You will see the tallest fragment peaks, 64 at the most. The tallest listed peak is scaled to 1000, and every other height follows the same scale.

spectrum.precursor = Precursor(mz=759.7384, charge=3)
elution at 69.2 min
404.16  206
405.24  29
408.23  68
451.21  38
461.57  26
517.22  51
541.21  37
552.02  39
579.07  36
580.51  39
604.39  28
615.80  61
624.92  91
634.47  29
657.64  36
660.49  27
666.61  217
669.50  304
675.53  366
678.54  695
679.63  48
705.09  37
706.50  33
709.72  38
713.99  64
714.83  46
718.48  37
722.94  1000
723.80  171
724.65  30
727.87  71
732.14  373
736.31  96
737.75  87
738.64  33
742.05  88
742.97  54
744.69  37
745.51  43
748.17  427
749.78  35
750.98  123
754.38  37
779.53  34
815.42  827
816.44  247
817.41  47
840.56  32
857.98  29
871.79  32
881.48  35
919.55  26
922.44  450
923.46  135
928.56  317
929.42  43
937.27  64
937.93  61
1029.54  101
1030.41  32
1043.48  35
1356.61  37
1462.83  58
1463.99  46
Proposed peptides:
  (+304.21)-STSSSPAPTQTLPNSITQR, secure
Formula: C89[13C]7H162N26[15N]2O35
Theoretical neutral mass: 2276.1933 Da
Bond coverage: 10 of 18
Residues the ladder does not order: S1-S5, P8-Q10, T17-R19
Peak identities: 722.94: b12-H2O++; 815.42: y7+; 678.54: y12++; 922.44: b7+; 732.14: b12++; 675.53: b11++; 928.56: y8+; 669.50: y12-H2O++; 816.44: y7+ M+1; 666.61: b11-H2O++; 404.16: y3+; 923.46: b7+ M+1; 1029.54: y9+; 736.31: b5-H2O+; 624.92: b10++; 408.23: y7++; 713.99: y13++; 615.80: b10-H2O++; 1462.83: b12+; 517.22: y4+; 1463.99: b12+ M+1; 929.42: y8+ M+1; 754.38: b5+; 718.48: y6+; 1030.41: y9+ M+1; 405.24: y3+ M+1; 604.39: y5+

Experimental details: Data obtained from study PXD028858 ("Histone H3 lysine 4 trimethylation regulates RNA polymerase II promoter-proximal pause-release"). Sample: Mus musculus. Recorded for this sample: strain: E14 embryonic stem cells, DPY30-mAID; material: cells; extract: immunoprecipitate; mixed conditions: vehicle (DMSO) 0 h and auxin 8 h; anti-RNA polymerase II and IgG control pull-downs. Digest: trypsin. Spectra were acquired by CID fragmentation; the instrument was Orbitrap Fusion Lumos. The fragment scans are low resolution (about ±0.5 m/z).